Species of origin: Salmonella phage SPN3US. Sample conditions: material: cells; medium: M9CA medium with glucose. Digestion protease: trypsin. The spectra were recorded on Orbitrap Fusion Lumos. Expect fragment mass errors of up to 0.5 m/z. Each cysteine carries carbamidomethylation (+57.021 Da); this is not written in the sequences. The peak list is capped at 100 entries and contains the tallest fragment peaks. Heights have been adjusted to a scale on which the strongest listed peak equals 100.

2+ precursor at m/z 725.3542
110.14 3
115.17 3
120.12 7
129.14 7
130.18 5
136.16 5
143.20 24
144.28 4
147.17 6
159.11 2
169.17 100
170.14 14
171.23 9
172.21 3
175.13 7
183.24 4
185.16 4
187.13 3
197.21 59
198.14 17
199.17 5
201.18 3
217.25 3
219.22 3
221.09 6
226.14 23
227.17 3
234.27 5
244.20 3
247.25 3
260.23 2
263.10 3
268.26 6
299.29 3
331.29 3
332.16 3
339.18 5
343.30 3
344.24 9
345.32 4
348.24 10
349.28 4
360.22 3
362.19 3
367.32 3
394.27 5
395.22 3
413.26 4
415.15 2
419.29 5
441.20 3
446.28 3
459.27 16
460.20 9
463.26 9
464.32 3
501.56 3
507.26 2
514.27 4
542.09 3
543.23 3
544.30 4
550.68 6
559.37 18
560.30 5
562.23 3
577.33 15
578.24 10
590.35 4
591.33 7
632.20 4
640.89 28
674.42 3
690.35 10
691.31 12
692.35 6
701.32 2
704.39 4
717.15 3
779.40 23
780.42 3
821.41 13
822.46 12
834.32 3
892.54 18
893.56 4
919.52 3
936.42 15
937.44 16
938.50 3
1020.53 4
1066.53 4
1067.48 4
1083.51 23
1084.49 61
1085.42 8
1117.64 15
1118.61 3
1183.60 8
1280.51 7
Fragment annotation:
mz,ion
147.17,y1 +K
234.27,y2 +S
348.24,y3 +N
463.26,y4 +D
577.33,y5 +N
690.35,y6 +L
821.41,y7 +M
936.42,y8 +D
1083.51,y9 +F
268.26,b3 +AVP
367.32,b4 +V
514.27,b5 +F
129.14,y1-H2O
446.28,y4-NH3
559.37,y5-H2O
1066.53,y9-NH3
1084.49,b10-H2O
143.20,a2
339.18,a4
120.12,imm F
464.32,y4 iso1
1085.42,b10-H2O iso1
Best hit: AVPVFDMLNDNSK (confident)
Intensity explained: 30%; Bond coverage: 10 of 12; Protein: Uncharacterized protein (SPN3US_0038, G5DED1); Protein positions: 97-109; Taxon: Salmonella phage; Neutral mass: 1448.694 Da